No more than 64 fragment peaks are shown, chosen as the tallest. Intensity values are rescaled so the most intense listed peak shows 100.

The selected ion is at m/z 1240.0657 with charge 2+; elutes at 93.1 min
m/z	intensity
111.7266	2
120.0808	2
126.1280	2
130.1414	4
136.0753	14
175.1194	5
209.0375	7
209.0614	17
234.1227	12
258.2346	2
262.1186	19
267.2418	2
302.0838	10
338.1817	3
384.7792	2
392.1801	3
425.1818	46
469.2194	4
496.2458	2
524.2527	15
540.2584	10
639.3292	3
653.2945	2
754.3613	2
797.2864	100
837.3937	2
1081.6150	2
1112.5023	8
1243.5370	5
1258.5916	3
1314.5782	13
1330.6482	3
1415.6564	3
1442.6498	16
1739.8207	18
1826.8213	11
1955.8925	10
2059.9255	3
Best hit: NFYVESPTVQAMTEQDVAMYR
Confidence in the match: 0.99
Alternatives: nothing close
Molecular formula: C108H163N27O36S2
Precursor error: -1.1 ppm
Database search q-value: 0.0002
Observed mass: 2478.117 Da
Peak assignments:
175.1194 y1
338.1817 y2
469.2194 y3
540.2584 y4
639.3292 y5
754.3613 y6
1112.5023 y9
1243.5370 y10
1314.5782 y11
1442.6498 y12
1739.8207 y15
1826.8213 y16
1955.8925 y17
262.1186 b2
425.1818 b3
524.2527 b4
653.2945 b5
837.3937 b7
234.1227 a2
392.1801 int. YVE
120.0808 imm. F
136.0753 imm. Y

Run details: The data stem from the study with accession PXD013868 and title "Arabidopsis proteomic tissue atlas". organism=Arabidopsis thaliana. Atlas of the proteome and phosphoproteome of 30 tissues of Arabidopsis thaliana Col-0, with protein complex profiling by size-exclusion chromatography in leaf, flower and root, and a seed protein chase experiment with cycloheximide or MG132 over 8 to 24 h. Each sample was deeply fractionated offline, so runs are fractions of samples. Conditions of this sample: strain: Columbia-0; genotype: wild type. The proteins underwent trypsin digestion. Fragmentation: HCD; instrument: Q Exactive HF.